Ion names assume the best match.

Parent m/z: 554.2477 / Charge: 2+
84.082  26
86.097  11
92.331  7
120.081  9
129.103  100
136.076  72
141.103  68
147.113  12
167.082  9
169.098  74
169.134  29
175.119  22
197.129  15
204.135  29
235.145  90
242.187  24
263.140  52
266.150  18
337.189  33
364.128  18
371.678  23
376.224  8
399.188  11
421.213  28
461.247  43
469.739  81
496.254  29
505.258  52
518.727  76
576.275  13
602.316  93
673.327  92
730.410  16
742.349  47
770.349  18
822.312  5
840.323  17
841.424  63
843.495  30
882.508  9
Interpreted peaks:
| m/z | ion |
|---|---|
| 175.119 | y1 +R |
| 461.247 | y4 +SAQ |
| 576.275 | y5 +D |
| 673.327 | y6 +P |
| 840.323 | y7 +S(ph) |
| 518.727 | y9 2+ +PV |
| 169.098 | b2 +AP |
| 742.349 | y7-H3PO4 |
| 822.312 | y7-H2O |
| 371.678 | y7-H3PO4 2+ |
| 841.424 | y8-H3PO4 |
| 421.213 | y8-H3PO4 2+ |
| 469.739 | y9-H3PO4 2+ |
| 337.189 | b4-H3PO4 |
| 141.103 | a2 |
| 505.258 | precursor-H3PO4 2+ |
| 169.134 | internal PV-CO |
| 197.129 | internal PV |
| 364.128 | internal PVS(ph) |
Rank 1: APVS(ph)PDSAQR (confident)
PTMs: phosphorylation on S4 | Molecular formula: C42H71N14O19P | Theoretical neutral mass: 1106.4758 Da | Precursor error: +4.6 ppm | Explained intensity: 54% | Cleavages seen: 7 of 9 | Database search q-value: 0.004

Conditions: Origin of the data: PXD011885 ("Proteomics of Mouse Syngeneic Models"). Biological source: Mus musculus. Sample details: strain: F9; tumor type: teratocarcinoma; extract: membrane-enriched fraction. Digested with trypsin. Acquired on Q Exactive with HCD.